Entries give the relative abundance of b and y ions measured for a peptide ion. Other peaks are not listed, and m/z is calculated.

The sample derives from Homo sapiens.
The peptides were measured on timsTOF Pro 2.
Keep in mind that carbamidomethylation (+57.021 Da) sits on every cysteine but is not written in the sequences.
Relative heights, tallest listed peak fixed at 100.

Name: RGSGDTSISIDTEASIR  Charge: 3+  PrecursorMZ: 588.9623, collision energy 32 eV
375.235|34.03 [y3];
396.198|92.53 [y7 2+];
446.272|46.80 [y4];
473.210|61.72 [b5];
574.258|48.93 [b6];
575.315|100.00 [y5];
661.290|59.57 [b7];
676.362|42.55 [y6];
774.374|36.18 [b8];
776.378|11.70 [y15 2+];
791.389|42.55 [y7];
861.406|95.75 [b9];
904.473|80.86 [y8];
974.490|21.28 [b10];
991.505|25.54 [y9]

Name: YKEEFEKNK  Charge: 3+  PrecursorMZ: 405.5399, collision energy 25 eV
261.156|89.84 [y2];
389.251|34.79 [y3];
397.706|15.94 [y6 2+];
421.208|17.40 [b3];
462.227|53.61 [y7 2+];
518.293|49.27 [y4];
526.275|65.23 [y8 2+];
550.251|100.00 [b4];
665.362|14.49 [y5];
794.404|15.94 [y6];
923.447|34.79 [y7]

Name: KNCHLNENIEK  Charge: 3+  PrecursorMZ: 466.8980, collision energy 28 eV
384.185|53.12 [b6 2+];
430.230|60.40 [y7 2+];
448.706|28.12 [b7 2+];
498.759|55.22 [y8 2+];
503.282|45.83 [y4];
505.727|70.85 [b8 2+];
540.235|100.00 [b4];
578.774|21.88 [y9 2+];
653.319|46.88 [b5];
746.368|46.88 [y6]

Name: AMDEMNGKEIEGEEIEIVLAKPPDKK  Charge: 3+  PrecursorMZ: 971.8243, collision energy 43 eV
275.208|34.03 [y2];
447.154|40.43 [b4];
487.287|100.00 [y4];
498.316|47.88 [y9 2+];
554.858|46.80 [y10 2+];
584.340|60.64 [y5];
624.765|13.83 [b11 2+];
712.435|11.70 [y6];
749.259|50.00 [b7];
782.319|64.89 [b14 2+];
783.472|26.59 [y7];
896.556|10.64 [y8];
959.924|30.86 [b17 2+];
1009.458|23.40 [b18 2+];
1019.059|40.43 [y18 2+];
1108.709|40.43 [y10];
1237.751|20.21 [y11];
1384.180|40.43 [b25 2+];
1676.714|48.93 [b15]

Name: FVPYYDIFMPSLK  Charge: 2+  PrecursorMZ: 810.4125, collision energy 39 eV
260.197|100.00 [y2];
444.282|62.70 [y4];
575.322|88.13 [y5];
722.391|22.03 [y6];
835.475|45.75 [y7];
950.502|42.38 [y8];
1113.565|79.64 [y9];
1276.628|33.89 [y10];
1373.681|33.89 [y11]

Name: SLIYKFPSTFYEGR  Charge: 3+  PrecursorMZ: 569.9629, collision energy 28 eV
336.161|100.00 [y5 2+];
361.183|8.20 [y3];
478.727|18.85 [y8 2+];
524.246|8.20 [y4];
552.261|11.47 [y9 2+];
616.309|25.42 [y10 2+];
671.315|60.64 [y5];
697.841|62.30 [y11 2+];
859.394|27.88 [y7];
956.447|40.16 [y8];
1103.516|9.84 [y9]

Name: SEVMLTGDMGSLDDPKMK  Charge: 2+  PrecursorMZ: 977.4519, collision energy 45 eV
316.150|11.88 [b3];
406.248|31.69 [y3];
447.191|63.38 [b4];
503.301|100.00 [y4];
560.275|40.60 [b5];
618.328|31.69 [y5];
661.323|48.51 [b6];
733.355|23.77 [y6];
833.371|88.13 [b8];
846.439|69.29 [y7];
933.471|10.89 [y8];
990.492|26.73 [y9];
1021.433|21.78 [b10];
1108.465|53.47 [b11];
1121.533|24.76 [y10];
1236.560|9.90 [y11];
1293.581|57.42 [y12];
1394.629|50.49 [y13];
1451.603|19.80 [b14];
1507.713|41.58 [y14]

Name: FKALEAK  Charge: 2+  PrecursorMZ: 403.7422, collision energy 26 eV
218.150|28.17 [y2];
276.171|3.86 [b2];
347.193|60.99 [y3];
347.208|39.77 [b3];
460.277|27.81 [y4];
460.292|25.49 [b4];
531.314|100.00 [y5];
659.409|25.49 [y6];
660.372|8.50 [b6]

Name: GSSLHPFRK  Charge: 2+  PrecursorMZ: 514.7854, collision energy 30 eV
232.093|61.77 [b3];
450.282|61.77 [y3];
482.236|94.14 [b5];
547.335|100.00 [y4];
684.394|30.88 [y5];
797.478|85.30 [y6];
884.510|58.84 [y7]

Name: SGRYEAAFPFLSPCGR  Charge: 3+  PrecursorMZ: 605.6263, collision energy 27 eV
418.708|45.46 [y7 2+];
467.234|73.88 [y8 2+];
489.224|29.54 [y4];
490.235|100.00 [b9 2+];
576.256|25.00 [y5];
620.311|25.00 [b11 2+];
689.340|40.92 [y6];
735.342|45.46 [b7];
836.408|11.36 [y7];
882.410|64.79 [b8];
933.461|11.36 [y8];
1126.532|48.85 [b10]

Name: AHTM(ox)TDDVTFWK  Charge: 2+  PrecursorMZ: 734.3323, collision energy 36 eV
209.103|100.00 [b2];
310.151|53.03 [b3];
333.192|95.46 [y2];
480.261|59.08 [y3];
581.308|89.40 [y4];
680.377|62.11 [y5];
795.404|15.15 [y6];
887.356|15.15 [b8];
910.430|87.89 [y7];
988.404|15.15 [b9];
1011.478|95.46 [y8];
1135.472|39.40 [b10];
1259.561|54.54 [y10]

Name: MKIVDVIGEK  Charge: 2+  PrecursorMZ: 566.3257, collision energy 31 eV
260.143|37.18 [b2];
276.155|58.35 [y2];
333.177|48.07 [y3];
373.227|39.75 [b3];
446.261|83.98 [y4];
472.295|52.59 [b4];
545.329|39.75 [y5];
587.322|6.41 [b5];
660.356|51.90 [y6];
686.391|22.44 [b6];
759.425|90.38 [y7];
799.475|39.11 [b7];
856.496|21.79 [b8];
872.509|100.00 [y8];
1000.604|17.94 [y9]